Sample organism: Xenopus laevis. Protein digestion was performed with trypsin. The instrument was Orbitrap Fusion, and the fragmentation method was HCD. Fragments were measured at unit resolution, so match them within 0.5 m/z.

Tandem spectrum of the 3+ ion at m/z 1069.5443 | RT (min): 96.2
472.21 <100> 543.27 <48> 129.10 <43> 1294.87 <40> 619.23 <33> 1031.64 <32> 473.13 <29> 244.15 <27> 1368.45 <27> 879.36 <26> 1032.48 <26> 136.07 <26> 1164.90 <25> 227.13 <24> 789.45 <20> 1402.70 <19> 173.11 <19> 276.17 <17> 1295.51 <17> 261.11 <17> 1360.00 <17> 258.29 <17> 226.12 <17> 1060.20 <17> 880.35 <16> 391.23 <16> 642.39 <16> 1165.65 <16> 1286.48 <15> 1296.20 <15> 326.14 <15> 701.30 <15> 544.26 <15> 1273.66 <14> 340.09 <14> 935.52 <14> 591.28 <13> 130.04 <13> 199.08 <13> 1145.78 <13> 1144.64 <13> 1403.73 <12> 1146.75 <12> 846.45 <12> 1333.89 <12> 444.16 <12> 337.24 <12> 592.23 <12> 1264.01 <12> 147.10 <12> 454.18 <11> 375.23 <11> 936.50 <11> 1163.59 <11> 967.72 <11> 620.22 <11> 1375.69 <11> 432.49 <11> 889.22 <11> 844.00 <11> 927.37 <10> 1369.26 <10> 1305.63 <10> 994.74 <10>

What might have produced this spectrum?
KDEVFPYPEISKEELEEINQFVAPVEK
Certainty: 99%

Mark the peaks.
129.10: y1-H2O, 136.07: imm Y, 147.10: y1, 226.12: b2-H2O, 227.13: b2-NH3, 244.15: b2, 276.17: y2, 375.23: y3, 454.18: b4-H2O or y4-H2O, 472.21: y4 or b4, 543.27: y5, 544.26: y5 M+1, 591.28: a5, 619.23: b5, 620.22: b5 M+1, 642.39: y6, 789.45: y7, 846.45: b14++, 879.36: b7, 880.35: b7 M+1, 967.72: b16++, 1031.64: y9, 1032.48: y9 M+1, 1144.64: y10, 1145.78: b19++, 1164.90: y20++, 1273.66: y11, 1294.87: y22++, 1305.63: b11, 1368.45: y23++ or b23++, 1402.70: y12, 1403.73: y12 M+1

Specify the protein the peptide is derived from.
Complex I assembly factor ACAD9, mitochondrial (acad9.S, Q6DDF2), residues 51 to 77.

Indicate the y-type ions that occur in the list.
y1, y2, y3, y5, y6, y7, y9, y10, y11, y12, y20 and y22.

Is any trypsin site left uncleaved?
Uncut after K1 and K12; total 2.